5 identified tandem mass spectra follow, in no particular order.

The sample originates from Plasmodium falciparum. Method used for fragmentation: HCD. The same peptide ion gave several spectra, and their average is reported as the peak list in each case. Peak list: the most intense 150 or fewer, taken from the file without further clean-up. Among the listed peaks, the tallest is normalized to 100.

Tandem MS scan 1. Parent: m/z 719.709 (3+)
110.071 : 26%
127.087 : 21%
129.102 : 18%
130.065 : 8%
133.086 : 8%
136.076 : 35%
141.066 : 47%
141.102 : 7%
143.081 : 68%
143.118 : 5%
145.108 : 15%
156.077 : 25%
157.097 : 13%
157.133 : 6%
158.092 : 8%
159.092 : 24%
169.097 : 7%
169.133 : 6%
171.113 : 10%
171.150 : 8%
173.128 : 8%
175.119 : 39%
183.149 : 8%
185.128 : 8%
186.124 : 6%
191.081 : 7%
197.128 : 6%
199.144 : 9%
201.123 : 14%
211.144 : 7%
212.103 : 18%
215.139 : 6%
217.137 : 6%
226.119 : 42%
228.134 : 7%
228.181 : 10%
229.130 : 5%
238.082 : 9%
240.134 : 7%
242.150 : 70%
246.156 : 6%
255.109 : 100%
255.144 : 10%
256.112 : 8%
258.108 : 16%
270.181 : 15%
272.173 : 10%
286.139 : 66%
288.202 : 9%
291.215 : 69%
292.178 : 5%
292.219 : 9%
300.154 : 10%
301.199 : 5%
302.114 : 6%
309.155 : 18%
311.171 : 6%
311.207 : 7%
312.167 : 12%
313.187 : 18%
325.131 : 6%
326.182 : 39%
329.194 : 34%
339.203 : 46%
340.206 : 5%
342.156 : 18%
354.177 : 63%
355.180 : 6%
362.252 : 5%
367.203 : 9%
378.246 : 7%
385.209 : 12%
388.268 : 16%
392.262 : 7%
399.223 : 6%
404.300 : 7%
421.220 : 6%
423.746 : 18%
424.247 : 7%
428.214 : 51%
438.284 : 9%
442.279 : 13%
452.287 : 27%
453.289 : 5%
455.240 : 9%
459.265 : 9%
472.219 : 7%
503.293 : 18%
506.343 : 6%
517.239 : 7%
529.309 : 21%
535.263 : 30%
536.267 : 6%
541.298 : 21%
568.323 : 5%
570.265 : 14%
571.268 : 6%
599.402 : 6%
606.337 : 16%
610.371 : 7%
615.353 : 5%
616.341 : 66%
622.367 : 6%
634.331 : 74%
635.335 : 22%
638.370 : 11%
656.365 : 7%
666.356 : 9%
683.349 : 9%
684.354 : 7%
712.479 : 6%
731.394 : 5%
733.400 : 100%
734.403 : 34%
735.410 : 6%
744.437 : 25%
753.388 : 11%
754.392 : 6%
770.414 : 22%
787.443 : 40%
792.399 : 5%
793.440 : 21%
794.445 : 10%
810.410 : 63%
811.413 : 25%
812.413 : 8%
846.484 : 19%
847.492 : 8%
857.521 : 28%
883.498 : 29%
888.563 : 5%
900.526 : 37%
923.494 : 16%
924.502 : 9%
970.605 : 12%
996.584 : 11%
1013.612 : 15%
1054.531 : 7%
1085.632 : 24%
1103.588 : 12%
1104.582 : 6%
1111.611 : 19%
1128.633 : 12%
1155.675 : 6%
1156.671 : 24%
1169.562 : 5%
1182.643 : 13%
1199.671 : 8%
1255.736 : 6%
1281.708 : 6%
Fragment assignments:
175.119	y1
246.156	y2
503.293	y5
666.356	y6
753.388	y7
810.410	y8
923.494	y9
1054.531	y10
1169.562	y11
292.178	b1
421.220	b2
535.263	b4
634.331	b5
733.400	b6
846.484	b7
1103.588	b10
158.092	y1-NH3
229.130	y2-NH3
792.399	y8-H2O
606.337	a5
258.108	int(AAD)
313.187	int(GGVV)
136.076	Imm-Y
145.108	tag ion
536.267	b4 isotope
635.335	b5 isotope
734.403	b6 isotope
735.410	b6 2nd isotope
754.392	y7 isotope
811.413	y8 isotope
812.413	y8 2nd isotope
847.492	b7 isotope
924.502	y9 isotope
1104.582	b10 isotope
Leading candidate: (+144.10)-FEGGVVIAADMLGSYGSLAR - 99%
PTMs: an iTRAQ 4-plex tag on the N-terminus
Monoisotopic mass: 2156.1058 Da

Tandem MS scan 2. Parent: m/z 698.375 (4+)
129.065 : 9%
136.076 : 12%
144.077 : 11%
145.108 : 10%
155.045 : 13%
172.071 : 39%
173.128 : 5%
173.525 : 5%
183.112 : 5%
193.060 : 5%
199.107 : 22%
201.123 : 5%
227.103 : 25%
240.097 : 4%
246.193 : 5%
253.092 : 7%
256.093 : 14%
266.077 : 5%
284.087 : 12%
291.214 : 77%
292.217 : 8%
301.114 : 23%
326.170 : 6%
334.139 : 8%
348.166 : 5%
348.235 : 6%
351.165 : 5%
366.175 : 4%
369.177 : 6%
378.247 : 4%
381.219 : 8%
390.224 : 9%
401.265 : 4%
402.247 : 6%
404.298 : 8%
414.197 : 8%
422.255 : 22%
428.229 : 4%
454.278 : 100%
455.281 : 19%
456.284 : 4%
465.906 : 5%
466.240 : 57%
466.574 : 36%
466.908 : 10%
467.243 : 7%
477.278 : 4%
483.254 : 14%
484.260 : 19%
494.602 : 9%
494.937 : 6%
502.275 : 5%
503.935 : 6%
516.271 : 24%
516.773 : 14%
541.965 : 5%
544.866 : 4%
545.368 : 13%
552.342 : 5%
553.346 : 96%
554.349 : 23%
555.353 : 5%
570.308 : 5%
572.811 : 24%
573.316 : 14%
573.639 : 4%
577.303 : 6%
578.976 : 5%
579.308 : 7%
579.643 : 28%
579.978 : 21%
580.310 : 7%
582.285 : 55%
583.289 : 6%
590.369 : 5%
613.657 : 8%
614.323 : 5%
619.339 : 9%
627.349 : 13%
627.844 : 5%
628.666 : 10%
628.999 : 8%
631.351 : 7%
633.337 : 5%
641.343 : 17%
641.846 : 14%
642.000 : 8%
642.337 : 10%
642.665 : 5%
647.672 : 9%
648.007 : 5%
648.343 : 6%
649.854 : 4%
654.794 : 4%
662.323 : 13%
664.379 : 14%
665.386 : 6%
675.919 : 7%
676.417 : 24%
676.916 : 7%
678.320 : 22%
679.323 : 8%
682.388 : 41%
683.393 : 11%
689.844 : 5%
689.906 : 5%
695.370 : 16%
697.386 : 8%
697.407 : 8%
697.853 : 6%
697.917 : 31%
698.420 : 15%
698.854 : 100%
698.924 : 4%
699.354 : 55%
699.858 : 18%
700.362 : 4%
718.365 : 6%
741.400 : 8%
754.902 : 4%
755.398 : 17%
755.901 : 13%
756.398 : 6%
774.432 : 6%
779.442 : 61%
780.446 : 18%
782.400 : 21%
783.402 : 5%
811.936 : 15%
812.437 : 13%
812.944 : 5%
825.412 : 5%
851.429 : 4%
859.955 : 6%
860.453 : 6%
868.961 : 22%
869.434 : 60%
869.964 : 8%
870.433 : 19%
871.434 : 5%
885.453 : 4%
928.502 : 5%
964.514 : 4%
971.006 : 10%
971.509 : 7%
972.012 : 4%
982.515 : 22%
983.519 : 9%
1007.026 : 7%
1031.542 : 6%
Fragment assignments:
291.214	y1
454.278	y2
553.346	y3
682.388	y4
779.442	y5
390.224	y5++
774.432	b4
1031.542	b6
516.271	b6++
572.811	b7++
641.343	b8++
466.240	b9+++
755.398	b10++
503.935	b10+++
811.936	b11++
868.961	b12++
579.643	b12+++
628.666	b13+++
971.006	b14++
647.672	b14+++
664.379	y4-H2O
381.219	y5-H2O++
689.844	b9-H2O++
859.955	b12-H2O++
129.065	int(GA)
199.107	int(PE-CO)
227.103	int(PE)
253.092	int(HD)
326.170	int(PEV)
366.175	int(LHD)
401.265	int(K(+144.10)Q)
136.076	Imm-Y
145.108	tag ion
292.217	y1 isotope
455.281	y2 isotope
456.284	y2 2nd isotope
466.574	b9+++ isotope
466.908	b9+++ 2nd isotope
467.243	b9+++ 3rd isotope
516.773	b6++ isotope
554.349	y3 isotope
555.353	y3 2nd isotope
573.316	b7++ isotope
579.978	b12+++ isotope
580.310	b12+++ 2nd isotope
628.999	b13+++ isotope
641.846	b8++ isotope
648.007	b14+++ isotope
648.343	b14+++ 2nd isotope
665.386	y4-H2O isotope
683.393	y4 isotope
755.901	b10++ isotope
756.398	b10++ 2nd isotope
780.446	y5 isotope
812.437	b11++ isotope
812.944	b11++ 2nd isotope
860.453	b12-H2O++ isotope
971.509	b14++ isotope
972.012	b14++ 2nd isotope
Leading candidate: (+144.10)-ENNK(+144.10)QELHDILNFGAPEVYK(+144.10) - 99%
PTMs: an iTRAQ 4-plex tag on the N-terminus, an iTRAQ 4-plex tag on K4 and an iTRAQ 4-plex tag on K20
Monoisotopic mass: 2789.4714 Da

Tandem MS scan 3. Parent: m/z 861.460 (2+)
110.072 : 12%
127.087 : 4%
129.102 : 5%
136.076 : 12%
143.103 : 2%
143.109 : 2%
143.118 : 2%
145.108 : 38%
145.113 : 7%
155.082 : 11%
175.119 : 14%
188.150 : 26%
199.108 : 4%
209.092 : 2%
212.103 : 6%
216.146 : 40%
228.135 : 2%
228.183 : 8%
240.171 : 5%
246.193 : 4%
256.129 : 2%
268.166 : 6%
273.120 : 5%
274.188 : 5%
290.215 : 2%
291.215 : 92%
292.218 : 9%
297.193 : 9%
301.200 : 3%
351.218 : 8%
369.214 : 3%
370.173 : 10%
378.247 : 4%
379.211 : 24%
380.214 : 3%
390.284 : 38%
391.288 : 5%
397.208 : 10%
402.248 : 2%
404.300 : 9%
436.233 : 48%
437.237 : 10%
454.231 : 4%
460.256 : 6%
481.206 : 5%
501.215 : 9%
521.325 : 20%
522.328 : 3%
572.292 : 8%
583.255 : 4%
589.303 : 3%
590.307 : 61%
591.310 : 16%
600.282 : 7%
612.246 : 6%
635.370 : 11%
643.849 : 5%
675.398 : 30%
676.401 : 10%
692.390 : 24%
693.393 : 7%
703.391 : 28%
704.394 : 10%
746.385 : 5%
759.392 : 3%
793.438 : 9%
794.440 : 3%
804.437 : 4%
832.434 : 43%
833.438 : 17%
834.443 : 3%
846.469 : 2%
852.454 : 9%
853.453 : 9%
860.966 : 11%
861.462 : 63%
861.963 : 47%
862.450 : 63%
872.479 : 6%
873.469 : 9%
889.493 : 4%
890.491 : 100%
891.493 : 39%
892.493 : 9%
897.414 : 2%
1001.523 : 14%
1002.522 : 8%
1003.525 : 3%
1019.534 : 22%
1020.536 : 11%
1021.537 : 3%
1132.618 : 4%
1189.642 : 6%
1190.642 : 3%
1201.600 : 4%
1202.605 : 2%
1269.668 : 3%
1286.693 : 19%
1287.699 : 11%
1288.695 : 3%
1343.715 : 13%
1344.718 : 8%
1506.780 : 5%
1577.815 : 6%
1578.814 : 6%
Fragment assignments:
291.215	y1
390.284	y2
521.325	y3
635.370	y4
692.390	y5
793.438	y6
890.491	y7
1019.534	y8
1132.618	y9
1189.642	y10
1286.693	y11
643.849	y11++
1343.715	y12
1506.780	y13
216.146	b1
379.211	b2
436.233	b3
590.307	b5
703.391	b6
832.434	b7
1201.600	b11
274.188	y1-NH3
872.479	y7-H2O
873.469	y7-NH3
1001.523	y8-H2O
1269.668	y11-NH3
572.292	b5-H2O
188.150	a1
351.218	a2
675.398	a6
804.437	a7
852.454	precursor-H2O++
861.462	precursor++
127.087	int(GP-CO)
155.082	int(GP)
199.108	int(PT)
212.103	int(GPG)
256.129	int(PTG)
268.166	int(PGI)
273.120	int(TGN)
370.173	int(PTGN)
397.208	int(PGIE)
501.215	int(PTGNM)
600.282	int(PTGNMV)
136.076	Imm-Y
145.108	tag ion
292.218	y1 isotope
380.214	b2 isotope
391.288	y2 isotope
437.237	b3 isotope
522.328	y3 isotope
591.310	b5 isotope
676.401	a6 isotope
693.393	y5 isotope
704.394	b6 isotope
794.440	y6 isotope
833.438	b7 isotope
834.443	b7 2nd isotope
861.963	precursor++ isotope
891.493	y7 isotope
892.493	y7 2nd isotope
1002.522	y8-H2O isotope
1003.525	y8-H2O 2nd isotope
1020.536	y8 isotope
1021.537	y8 2nd isotope
1190.642	y10 isotope
1202.605	b11 isotope
1287.699	y11 isotope
1288.695	y11 2nd isotope
1344.718	y12 isotope
Leading candidate: (+144.10)-AYGPGIEPTGNMVK(+144.10) - 99%
PTMs: an iTRAQ 4-plex tag on the N-terminus and an iTRAQ 4-plex tag on K14
Monoisotopic mass: 1720.9062 Da

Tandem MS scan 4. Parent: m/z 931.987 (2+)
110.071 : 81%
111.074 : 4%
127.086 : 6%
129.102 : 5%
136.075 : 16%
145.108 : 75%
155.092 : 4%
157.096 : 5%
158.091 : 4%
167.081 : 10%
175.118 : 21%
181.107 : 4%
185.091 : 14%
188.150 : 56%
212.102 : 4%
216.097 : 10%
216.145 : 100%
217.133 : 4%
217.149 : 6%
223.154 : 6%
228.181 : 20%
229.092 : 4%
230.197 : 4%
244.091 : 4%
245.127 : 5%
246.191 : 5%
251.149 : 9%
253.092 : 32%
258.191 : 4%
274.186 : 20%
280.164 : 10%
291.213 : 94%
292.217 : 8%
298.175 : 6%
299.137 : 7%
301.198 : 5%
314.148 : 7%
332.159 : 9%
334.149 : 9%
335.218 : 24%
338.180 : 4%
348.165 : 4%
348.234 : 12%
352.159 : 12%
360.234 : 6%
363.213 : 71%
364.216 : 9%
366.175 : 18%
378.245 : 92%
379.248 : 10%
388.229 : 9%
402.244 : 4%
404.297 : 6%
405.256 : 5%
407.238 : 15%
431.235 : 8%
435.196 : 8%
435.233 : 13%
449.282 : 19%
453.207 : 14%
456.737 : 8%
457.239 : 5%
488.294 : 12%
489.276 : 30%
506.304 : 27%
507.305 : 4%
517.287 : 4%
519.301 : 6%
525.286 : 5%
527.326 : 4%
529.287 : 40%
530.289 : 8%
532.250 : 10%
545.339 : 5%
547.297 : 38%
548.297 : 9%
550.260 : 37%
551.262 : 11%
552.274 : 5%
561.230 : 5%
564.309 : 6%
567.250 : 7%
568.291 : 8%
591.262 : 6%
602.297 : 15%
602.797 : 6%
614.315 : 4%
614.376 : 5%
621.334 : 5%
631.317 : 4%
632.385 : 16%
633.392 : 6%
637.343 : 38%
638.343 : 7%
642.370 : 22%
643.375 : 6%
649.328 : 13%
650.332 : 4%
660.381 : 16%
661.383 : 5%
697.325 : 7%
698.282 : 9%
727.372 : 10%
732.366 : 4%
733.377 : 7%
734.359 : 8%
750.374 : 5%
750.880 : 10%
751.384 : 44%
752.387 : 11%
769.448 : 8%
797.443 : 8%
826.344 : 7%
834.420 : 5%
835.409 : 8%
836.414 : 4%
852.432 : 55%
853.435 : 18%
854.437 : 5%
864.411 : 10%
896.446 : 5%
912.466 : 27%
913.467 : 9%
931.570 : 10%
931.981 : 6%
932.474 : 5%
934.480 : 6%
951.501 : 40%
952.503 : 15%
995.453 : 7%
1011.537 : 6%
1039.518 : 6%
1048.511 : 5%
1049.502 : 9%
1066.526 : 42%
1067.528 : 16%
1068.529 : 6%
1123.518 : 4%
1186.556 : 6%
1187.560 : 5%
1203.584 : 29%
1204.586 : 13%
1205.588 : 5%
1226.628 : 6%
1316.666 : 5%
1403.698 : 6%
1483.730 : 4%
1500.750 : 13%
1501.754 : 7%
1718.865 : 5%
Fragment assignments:
291.213	y1
378.245	y2
506.304	y3
637.343	y4
751.384	y5
852.432	y6
951.501	y7
1066.526	y8
1203.584	y9
602.297	y9++
1316.666	y10
1403.698	y11
1500.750	y12
750.880	y12++
216.145	b1
363.213	b2
547.297	b4
660.381	b5
797.443	b6
912.466	b7
456.737	b7++
1011.537	b8
1226.628	b10
274.186	y1-NH3
360.234	y2-H2O
488.294	y3-H2O
489.276	y3-NH3
733.377	y5-H2O
734.359	y5-NH3
834.420	y6-H2O
835.409	y6-NH3
934.480	y7-NH3
1048.511	y8-H2O
1049.502	y8-NH3
1186.556	y9-NH3
1483.730	y12-NH3
529.287	b4-H2O
642.370	b5-H2O
188.150	a1
335.218	a2
519.301	a4
632.385	a5
769.448	a6
931.981	precursor++
157.096	int(PS-CO)
167.081	int(PS-H2O)
185.091	int(PS)
216.097	int(TN)
217.133	int(FP-CO)
223.154	int(LH-CO)
245.127	int(FP)
251.149	int(LH)
253.092	int(HD)
280.164	int(PSL-H2O)
298.175	int(PSL)
314.148	int(FPS-H2O)
332.159	int(FPS)
338.180	int(SLH)
352.159	int(HDV)
366.175	int(LHD)
435.233	int(PSLH)
453.207	int(SLHD)
550.260	int(PSLHD)
649.328	int(PSLHDV)
110.071	Imm-H
145.108	tag ion
111.074	Imm-H isotope
217.149	b1 isotope
292.217	y1 isotope
364.216	b2 isotope
379.248	y2 isotope
457.239	b7++ isotope
507.305	y3 isotope
530.289	b4-H2O isotope
548.297	b4 isotope
551.262	int(PSLHD) isotope
552.274	int(PSLHD) 2nd isotope
602.797	y9++ isotope
633.392	a5 isotope
638.343	y4 isotope
643.375	b5-H2O isotope
650.332	int(PSLHDV) isotope
661.383	b5 isotope
752.387	y5 isotope
836.414	y6-NH3 isotope
853.435	y6 isotope
854.437	y6 2nd isotope
913.467	b7 isotope
932.474	precursor++ isotope
952.503	y7 isotope
1067.528	y8 isotope
1068.529	y8 2nd isotope
1187.560	y9-NH3 isotope
1204.586	y9 isotope
1205.588	y9 2nd isotope
1501.754	y12 isotope
Leading candidate: (+144.10)-AFPSLHDVTNMQSK(+144.10) - 99%
PTMs: an iTRAQ 4-plex tag on the N-terminus and an iTRAQ 4-plex tag on K14
Monoisotopic mass: 1861.9600 Da

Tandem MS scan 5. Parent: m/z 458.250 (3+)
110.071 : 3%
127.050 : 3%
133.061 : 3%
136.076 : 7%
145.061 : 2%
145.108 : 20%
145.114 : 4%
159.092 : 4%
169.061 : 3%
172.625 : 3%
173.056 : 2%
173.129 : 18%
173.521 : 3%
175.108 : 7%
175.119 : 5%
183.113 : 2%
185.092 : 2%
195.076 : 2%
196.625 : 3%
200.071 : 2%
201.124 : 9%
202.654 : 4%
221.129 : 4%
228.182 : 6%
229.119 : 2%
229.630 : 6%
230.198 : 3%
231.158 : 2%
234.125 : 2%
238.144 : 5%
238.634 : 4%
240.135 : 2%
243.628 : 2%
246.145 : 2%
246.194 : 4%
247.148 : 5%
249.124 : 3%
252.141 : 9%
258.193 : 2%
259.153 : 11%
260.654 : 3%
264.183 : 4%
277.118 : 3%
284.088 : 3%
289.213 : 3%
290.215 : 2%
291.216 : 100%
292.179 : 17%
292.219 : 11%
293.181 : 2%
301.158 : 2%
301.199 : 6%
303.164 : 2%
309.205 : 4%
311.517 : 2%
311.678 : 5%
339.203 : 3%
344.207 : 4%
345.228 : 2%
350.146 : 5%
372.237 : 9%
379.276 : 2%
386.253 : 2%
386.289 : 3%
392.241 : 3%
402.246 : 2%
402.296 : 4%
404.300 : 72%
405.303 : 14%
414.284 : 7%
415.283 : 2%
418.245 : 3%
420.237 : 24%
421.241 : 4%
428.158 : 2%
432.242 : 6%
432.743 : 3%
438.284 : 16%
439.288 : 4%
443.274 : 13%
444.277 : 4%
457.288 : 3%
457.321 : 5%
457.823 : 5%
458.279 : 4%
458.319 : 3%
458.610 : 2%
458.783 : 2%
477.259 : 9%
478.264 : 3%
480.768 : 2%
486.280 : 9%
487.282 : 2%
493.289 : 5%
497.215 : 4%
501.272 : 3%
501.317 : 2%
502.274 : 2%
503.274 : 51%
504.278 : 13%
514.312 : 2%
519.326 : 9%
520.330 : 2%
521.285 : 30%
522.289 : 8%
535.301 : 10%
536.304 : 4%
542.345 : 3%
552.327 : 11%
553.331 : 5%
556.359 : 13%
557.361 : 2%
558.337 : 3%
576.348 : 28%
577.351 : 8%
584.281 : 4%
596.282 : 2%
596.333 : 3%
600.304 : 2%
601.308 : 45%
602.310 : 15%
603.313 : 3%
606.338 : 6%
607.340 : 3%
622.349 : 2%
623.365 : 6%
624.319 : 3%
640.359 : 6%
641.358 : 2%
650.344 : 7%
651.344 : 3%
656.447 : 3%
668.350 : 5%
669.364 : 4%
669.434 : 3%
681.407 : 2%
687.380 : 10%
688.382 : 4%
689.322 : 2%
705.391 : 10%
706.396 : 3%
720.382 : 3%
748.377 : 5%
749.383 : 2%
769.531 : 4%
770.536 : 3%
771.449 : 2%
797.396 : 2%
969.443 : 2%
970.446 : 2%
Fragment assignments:
291.216	y1
404.300	y2
202.654	y2++
519.326	y3
576.348	y4
705.391	y5
477.259	y7++
292.179	b1
420.237	b2
521.285	b3
668.350	b4
797.396	b5
969.443	b7
386.289	y2-H2O
501.317	y3-H2O
558.337	y4-H2O
687.380	y5-H2O
503.274	b3-H2O
650.344	b4-H2O
264.183	a1
392.241	a2
493.289	a3
640.359	a4
145.061	int(GD-CO)
173.056	int(GD)
201.124	int(DL-CO)
221.129	int(TF-CO)
229.119	int(DL)
249.124	int(TF)
277.118	int(FE)
145.108	tag ion
292.219	y1 isotope
293.181	b1 isotope
405.303	y2 isotope
421.241	b2 isotope
504.278	b3-H2O isotope
520.330	y3 isotope
522.289	b3 isotope
577.351	y4 isotope
641.358	a4 isotope
651.344	b4-H2O isotope
669.364	b4 isotope
688.382	y5-H2O isotope
706.396	y5 isotope
970.446	b7 isotope
Leading candidate: (+144.10)-FQTFEGDLK(+144.10) - 99%
PTMs: an iTRAQ 4-plex tag on the N-terminus and an iTRAQ 4-plex tag on K9
Monoisotopic mass: 1371.7278 Da